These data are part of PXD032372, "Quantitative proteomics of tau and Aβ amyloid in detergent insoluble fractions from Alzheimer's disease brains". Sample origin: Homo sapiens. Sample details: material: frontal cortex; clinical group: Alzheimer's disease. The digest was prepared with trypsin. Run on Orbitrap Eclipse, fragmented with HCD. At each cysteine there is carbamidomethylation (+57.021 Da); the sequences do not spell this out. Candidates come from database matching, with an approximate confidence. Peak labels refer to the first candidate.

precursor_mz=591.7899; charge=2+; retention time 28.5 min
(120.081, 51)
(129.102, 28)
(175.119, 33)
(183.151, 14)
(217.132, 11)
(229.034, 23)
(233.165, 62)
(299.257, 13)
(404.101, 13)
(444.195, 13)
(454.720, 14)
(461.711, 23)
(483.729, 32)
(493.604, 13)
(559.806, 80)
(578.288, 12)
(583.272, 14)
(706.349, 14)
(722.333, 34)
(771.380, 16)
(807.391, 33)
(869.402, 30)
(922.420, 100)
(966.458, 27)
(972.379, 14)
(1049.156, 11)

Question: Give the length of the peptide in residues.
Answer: Residue count: 10.

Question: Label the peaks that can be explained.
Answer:
y1	175.119
y5	578.288
y7	807.391
y8	922.420
y8^2	461.711
b6	706.349
a2	233.165
precursor-NH3^2	583.272
imm F	120.081

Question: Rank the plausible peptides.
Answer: FIDTQTSQSR
Chance of being right: 0.99

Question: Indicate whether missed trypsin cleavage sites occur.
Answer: No, none.